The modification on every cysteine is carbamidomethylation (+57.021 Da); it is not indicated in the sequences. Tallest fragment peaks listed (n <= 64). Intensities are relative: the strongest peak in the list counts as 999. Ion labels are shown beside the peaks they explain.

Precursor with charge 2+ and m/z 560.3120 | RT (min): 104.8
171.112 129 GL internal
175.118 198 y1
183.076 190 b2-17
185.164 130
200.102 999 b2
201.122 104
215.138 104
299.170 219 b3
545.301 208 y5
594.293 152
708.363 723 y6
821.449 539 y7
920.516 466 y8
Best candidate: AQVLYGLAER
Confidence: 99%
Modified residues: none; Elemental formula: C50H82N14O15; Calculated mass: 1118.6084 Da; Explained intensity: 88%; Backbone bonds with an ion: 5 of 9; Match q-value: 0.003; Specificity: one end was not made by the enzyme

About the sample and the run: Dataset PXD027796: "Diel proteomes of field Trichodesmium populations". Recorded for this sample: organism: Trichodesmium; material: colonies of mixed morphology; setting: open ocean surface, subtropical Atlantic; extract: SDS protein extract, tryptic digest. The proteins underwent trypsin digestion. Measured on Q Exactive HF.